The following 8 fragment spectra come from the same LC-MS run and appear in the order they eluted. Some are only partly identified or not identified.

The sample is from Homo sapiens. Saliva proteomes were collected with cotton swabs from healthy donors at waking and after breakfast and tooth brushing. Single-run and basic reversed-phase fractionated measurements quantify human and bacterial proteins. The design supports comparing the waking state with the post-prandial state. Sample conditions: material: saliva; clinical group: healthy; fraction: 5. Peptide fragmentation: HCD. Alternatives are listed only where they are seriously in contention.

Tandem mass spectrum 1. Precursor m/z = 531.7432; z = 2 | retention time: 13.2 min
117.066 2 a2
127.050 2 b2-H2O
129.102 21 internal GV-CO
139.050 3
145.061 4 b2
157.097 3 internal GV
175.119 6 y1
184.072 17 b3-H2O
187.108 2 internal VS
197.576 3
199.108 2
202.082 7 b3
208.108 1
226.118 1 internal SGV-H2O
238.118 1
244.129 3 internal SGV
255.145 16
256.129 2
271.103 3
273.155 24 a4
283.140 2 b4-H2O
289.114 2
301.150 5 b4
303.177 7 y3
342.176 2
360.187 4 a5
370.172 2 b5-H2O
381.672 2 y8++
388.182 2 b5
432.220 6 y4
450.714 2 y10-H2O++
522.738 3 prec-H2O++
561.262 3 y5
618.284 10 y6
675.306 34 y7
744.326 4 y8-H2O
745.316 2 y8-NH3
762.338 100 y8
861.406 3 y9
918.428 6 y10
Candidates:
1) GSGVSGGEEGAR | very strong
From protein: 6-phosphogluconate dehydrogenase, decarboxylating (PGD, P52209); Residues whose order the peaks leave open: G1-S2, G10-A11

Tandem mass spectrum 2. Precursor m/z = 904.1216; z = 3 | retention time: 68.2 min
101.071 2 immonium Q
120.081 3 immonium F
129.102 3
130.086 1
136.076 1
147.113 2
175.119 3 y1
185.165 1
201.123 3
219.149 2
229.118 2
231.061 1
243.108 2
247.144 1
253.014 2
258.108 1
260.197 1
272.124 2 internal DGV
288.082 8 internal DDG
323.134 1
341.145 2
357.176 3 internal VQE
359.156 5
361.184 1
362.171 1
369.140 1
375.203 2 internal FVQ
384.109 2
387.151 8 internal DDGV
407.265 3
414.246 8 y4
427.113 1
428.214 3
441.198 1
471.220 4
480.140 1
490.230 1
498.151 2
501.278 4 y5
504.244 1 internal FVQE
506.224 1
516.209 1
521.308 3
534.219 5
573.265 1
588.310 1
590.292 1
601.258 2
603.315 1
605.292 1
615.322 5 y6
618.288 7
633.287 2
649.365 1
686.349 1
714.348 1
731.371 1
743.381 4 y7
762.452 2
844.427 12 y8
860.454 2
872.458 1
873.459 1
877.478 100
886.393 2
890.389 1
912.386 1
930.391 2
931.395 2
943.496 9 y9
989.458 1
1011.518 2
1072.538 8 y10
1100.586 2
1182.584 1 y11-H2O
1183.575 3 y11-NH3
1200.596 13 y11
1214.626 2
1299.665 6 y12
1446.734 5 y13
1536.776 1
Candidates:
1) HGLTIAQ[Deamidated]RDDGVFVQEVTQNSPAAR | strong
From protein: Neuroblast differentiation-associated protein AHNAK (AHNAK, Q09666); Residues whose order the peaks leave open: H1-V12, P22-A24

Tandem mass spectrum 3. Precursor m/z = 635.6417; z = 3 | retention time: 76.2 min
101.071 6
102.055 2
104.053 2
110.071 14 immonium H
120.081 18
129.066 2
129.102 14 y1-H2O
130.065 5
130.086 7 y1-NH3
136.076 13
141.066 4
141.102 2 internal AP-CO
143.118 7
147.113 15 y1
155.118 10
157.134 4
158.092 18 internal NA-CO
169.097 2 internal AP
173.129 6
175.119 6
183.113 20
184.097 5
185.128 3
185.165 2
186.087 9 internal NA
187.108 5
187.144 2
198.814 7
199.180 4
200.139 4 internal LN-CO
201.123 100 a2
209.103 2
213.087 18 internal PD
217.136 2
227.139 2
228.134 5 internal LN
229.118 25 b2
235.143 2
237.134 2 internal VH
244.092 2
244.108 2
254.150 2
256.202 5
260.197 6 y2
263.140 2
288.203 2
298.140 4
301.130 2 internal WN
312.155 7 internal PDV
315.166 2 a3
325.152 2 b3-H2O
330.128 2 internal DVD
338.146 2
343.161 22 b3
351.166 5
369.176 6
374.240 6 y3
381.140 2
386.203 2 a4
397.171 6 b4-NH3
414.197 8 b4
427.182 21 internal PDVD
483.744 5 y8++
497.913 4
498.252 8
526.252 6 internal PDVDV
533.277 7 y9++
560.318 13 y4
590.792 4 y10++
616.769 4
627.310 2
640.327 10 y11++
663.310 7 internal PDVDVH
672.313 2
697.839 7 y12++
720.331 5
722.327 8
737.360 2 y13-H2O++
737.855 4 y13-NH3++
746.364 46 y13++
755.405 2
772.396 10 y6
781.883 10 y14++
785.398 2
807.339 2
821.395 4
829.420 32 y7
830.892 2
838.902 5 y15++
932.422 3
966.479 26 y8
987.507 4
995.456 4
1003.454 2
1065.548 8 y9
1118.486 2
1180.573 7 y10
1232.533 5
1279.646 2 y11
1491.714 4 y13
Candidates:
1) N[Deamidated]LNAPDVDVHGPDWNLK | very strong
From protein: Neuroblast differentiation-associated protein AHNAK (AHNAK, Q09666); Residues whose order the peaks leave open: N1-L2, P12-D13

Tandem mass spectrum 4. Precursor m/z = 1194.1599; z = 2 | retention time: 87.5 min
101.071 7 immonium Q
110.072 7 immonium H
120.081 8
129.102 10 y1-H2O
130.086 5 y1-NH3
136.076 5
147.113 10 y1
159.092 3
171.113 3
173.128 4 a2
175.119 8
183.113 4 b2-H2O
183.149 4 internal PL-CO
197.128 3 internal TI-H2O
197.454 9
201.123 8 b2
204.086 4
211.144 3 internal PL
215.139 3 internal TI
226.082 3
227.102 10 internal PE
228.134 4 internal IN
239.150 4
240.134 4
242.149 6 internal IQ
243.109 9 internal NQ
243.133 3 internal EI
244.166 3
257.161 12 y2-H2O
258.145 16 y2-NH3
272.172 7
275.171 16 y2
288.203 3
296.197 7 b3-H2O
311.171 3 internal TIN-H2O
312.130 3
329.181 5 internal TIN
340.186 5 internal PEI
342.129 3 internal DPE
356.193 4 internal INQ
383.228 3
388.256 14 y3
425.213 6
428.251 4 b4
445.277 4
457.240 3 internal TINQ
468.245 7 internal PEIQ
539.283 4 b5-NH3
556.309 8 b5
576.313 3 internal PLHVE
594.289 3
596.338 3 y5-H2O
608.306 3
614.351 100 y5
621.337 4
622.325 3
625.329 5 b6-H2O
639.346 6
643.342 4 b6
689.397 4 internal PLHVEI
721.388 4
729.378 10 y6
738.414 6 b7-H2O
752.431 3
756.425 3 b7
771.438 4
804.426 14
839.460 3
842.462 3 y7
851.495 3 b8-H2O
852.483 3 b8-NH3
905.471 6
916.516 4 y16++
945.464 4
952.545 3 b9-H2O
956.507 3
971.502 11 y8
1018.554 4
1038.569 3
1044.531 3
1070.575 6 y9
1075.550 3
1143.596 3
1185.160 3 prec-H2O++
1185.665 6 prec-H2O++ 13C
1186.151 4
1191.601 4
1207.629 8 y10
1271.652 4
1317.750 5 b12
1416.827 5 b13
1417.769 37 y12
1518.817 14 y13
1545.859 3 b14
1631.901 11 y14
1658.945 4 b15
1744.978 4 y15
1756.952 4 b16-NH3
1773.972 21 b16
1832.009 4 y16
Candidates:
1) VTINQSLLTPLHVEIDPEIQK | very strong
From protein: Keratin, type II cytoskeletal 4 (KRT4, P19013); Residues whose order the peaks leave open: V1-T2, I3-N4, P10-L11, P17-E18

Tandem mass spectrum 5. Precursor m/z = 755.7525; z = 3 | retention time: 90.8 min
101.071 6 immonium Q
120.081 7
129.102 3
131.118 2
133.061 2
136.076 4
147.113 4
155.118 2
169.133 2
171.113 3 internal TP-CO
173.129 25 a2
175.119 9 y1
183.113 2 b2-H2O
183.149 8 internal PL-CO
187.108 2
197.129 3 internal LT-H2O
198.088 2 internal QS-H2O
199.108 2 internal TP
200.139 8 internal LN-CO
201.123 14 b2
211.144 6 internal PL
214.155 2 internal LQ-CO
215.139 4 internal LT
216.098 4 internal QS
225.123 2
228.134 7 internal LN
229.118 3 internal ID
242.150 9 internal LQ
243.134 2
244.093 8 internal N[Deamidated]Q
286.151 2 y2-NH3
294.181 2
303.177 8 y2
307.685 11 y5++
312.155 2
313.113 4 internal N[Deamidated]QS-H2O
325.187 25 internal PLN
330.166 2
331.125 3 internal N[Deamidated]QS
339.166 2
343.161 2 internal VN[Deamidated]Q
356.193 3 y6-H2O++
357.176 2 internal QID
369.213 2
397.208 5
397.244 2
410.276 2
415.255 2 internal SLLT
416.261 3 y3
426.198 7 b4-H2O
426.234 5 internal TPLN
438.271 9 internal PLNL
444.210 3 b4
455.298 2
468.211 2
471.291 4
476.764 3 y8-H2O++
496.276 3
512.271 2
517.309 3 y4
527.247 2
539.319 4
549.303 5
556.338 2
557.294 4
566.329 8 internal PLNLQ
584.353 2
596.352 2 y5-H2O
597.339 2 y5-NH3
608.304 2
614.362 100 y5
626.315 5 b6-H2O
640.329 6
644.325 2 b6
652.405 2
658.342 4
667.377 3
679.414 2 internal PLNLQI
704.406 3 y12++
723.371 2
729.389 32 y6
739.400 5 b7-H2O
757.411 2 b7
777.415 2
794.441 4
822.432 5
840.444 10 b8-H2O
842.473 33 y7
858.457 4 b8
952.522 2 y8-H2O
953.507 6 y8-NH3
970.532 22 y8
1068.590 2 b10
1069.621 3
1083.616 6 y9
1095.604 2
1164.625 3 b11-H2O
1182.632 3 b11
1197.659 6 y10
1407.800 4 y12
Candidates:
1) TVN[Deamidated]QSLLTPLNLQIDPTIQR | weak
2) TVNQ[Deamidated]SLLTPLNLQIDPTIQR | weak
Localization is not certain.
From protein: Keratin, type II cytoskeletal 6A (KRT6A, P02538)

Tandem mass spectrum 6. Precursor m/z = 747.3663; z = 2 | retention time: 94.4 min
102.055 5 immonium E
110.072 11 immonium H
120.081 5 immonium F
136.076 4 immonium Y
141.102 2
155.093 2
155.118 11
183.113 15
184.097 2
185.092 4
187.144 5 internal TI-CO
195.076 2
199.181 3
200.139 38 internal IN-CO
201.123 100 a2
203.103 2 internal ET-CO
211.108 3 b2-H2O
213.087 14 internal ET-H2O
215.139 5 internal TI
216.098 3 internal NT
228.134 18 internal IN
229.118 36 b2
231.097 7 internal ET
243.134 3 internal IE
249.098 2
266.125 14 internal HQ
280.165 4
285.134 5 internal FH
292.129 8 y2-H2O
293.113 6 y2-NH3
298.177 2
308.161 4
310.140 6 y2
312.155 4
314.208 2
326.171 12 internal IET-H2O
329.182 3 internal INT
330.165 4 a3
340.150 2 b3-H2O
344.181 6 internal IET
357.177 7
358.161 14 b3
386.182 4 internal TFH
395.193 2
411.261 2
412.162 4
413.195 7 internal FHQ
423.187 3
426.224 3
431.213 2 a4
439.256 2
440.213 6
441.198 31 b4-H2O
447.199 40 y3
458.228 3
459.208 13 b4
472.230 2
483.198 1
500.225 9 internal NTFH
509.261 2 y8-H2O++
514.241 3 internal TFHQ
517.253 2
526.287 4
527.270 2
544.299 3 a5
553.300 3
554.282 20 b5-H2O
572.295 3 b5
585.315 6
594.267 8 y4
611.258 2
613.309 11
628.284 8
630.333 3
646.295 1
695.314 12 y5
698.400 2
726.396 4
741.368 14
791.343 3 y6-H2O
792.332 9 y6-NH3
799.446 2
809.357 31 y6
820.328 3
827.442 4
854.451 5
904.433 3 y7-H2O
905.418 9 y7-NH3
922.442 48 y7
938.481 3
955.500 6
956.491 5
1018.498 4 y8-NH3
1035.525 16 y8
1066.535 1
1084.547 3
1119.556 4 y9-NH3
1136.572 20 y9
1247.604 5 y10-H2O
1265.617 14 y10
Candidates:
1) N[Deamidated]IETIINTFHQY | very strong
From protein: Protein S100-A9 (S100A9, P06702); Residues whose order the peaks leave open: N1-I2, Q11-Y12

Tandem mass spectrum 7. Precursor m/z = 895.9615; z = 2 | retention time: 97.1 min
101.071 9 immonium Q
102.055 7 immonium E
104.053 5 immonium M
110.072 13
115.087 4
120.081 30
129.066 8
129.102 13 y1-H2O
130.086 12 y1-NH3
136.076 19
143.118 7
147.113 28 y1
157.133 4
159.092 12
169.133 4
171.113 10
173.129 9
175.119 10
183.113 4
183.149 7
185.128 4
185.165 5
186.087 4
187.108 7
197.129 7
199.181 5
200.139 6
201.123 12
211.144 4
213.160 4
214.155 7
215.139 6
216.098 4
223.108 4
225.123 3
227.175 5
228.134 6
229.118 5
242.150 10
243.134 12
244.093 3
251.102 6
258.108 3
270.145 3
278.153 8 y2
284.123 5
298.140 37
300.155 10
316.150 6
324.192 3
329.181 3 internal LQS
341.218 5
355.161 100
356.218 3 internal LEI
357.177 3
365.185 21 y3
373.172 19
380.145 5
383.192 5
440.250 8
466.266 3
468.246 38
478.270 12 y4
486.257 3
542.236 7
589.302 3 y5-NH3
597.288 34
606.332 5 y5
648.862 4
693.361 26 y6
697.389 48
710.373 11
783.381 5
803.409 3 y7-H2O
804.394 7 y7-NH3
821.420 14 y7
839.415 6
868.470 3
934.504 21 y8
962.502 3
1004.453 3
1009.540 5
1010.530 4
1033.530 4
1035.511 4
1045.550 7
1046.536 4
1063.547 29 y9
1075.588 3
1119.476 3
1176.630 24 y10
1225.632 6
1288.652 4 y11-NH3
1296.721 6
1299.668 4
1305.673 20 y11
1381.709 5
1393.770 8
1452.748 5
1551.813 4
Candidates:
1) [Acetyl]-MQALEIELQSQLSMK | strong
From protein: Keratin, type I cytoskeletal 17 (KRT17, Q04695); Residues whose order the peaks leave open: M1-L4

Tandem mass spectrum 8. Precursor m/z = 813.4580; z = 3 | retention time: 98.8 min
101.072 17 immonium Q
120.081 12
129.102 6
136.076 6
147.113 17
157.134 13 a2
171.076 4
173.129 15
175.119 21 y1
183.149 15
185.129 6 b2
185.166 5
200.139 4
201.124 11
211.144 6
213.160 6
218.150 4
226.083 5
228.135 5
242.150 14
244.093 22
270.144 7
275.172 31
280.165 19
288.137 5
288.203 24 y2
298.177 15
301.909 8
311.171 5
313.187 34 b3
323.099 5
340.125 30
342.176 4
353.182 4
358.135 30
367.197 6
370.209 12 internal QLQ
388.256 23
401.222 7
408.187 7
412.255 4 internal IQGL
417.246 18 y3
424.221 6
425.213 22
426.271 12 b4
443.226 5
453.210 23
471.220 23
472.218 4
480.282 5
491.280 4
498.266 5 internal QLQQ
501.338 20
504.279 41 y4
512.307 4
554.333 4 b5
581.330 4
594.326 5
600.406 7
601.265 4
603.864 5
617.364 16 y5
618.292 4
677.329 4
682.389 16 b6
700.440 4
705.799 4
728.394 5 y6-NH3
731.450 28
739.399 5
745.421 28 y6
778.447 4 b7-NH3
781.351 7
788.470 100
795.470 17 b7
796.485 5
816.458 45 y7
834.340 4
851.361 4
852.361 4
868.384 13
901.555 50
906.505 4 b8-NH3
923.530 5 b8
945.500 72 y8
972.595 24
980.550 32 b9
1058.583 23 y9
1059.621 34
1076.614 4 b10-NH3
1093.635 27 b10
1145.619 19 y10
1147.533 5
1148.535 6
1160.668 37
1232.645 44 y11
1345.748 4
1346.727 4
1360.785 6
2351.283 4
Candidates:
1) ALQLQQIQGLISSIEAQLSELR | very strong
From protein: Keratin, type I cytoskeletal 13 (KRT13, P13646); Residues whose order the peaks leave open: A1-L2
Probable second peptide in the scan: ENNIFYSPISITSALGMVLLGAK [z=3] - y1 = 147.11, y2 = 218.15, b2 = 244.09, y3 = 275.17, b3 = 358.14, y4 = 388.26, b4 = 471.22, y5 = 501.34, y6 = 600.41, b5 = 618.29, y7 = 731.45, b6 = 781.35, y8 = 788.47, b7 = 868.38, y9 = 901.56, y10 = 972.60, y11 = 1059.62, y12 = 1160.67, y14 = 1360.79